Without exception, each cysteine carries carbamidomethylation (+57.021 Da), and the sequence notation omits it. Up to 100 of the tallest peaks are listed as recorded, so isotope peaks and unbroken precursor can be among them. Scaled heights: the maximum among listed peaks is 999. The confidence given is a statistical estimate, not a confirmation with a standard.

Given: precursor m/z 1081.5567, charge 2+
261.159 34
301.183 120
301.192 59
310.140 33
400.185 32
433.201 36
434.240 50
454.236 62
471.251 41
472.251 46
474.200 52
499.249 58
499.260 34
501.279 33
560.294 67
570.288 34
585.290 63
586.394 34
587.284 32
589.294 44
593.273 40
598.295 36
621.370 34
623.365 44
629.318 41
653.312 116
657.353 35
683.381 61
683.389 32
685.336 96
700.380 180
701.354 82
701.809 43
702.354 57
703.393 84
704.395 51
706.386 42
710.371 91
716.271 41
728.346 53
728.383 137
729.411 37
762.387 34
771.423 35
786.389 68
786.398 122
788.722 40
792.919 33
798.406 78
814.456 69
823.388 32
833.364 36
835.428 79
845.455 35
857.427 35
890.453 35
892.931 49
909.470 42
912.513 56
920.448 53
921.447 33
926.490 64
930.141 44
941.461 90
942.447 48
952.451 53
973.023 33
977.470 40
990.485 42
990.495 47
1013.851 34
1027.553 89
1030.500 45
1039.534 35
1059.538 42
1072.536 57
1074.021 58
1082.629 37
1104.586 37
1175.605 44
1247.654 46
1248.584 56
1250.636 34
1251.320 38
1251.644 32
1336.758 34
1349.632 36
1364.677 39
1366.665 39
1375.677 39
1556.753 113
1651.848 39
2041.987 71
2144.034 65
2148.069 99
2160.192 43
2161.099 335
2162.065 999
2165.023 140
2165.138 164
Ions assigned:
301.18	y3
762.39	y7
990.49	y9
1250.64	y11
1364.68	y12
471.25	b4
685.34	b6
798.41	b7
1059.54	b9
1072.54	prec-18^2+
1251.64	y11 isotope
Suggested sequence: ILEDDVINFLDLDQFAPGK
Confidence: 90%
Theoretical neutral mass: 2161.0943 Da
Matched intensity: 9%
From protein: Aconitate hydratase A (D1632_00970, A0A3M7LEP3)
Residues: 693-711
Protein's organism: Chryseobacterium nematophagum
Measured neutral mass: 2161.099 Da
Probably mixed in: MADGVLLLVDAFEGPMPQTR [z=2] - b5 474.20, y4 501.28, b6 587.28, y7 786.39, b9 912.51

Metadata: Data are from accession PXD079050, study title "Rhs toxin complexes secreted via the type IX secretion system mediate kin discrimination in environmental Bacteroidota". The sample comes from Chryseobacterium nematophagum. Recorded for this sample: material: culture supernatant (secreted proteins); time: overnight culture; extract: TCA precipitation. The peptides result from digestion with trypsin. Measurements were performed with timsTOF HT as the instrument.